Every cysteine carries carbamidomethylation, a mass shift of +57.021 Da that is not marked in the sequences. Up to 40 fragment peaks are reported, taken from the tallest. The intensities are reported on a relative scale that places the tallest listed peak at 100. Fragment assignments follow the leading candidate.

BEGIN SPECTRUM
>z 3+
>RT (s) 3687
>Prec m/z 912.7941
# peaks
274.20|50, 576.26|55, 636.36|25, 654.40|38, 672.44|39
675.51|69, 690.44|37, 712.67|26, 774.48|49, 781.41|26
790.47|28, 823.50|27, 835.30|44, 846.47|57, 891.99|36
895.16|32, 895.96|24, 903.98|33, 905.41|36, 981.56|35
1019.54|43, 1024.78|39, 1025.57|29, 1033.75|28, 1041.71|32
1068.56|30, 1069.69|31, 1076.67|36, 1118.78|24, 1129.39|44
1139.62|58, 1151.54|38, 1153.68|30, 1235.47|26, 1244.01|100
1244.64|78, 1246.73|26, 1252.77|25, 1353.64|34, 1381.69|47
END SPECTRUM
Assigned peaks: y2 +VR (274.20), y7 (823.50), y9 +AS (981.56), y10 +S (1068.56), y12 +LA (1252.77), y13 +T (1353.64), y15^2+ +GH (774.48), y24^2+ (1244.01), b6 (690.44), b9 +VDD (1019.54), b10 +V (1118.78), b12 +AG (1246.73), b16^2+ (835.30), y12-17 (1235.47), b6-18 (672.44), b15-18^2+ (790.47)
Interpretation: HILVQVVDDVAGHTLASASSM[Oxidation]EADVR (99%)
Formula: C115H190N34O41S; Mass error: +2.1 ppm; Intensity explained: 39%; Backbone bonds with an ion: 12 of 25; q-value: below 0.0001; Taxon: Cutibacterium granulosum; Residues whose order the peaks leave open: H1-I2, L3-V6, V7-D9, L15-A16, A18-S19, S20-D24, V25-R26

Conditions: Source species: Cutibacterium granulosum DSM 20700. Digest: trypsin. Recorded with CID fragmentation (instrument: Orbitrap Fusion Lumos). Fragment masses are of low resolution, good to about 0.5 m/z.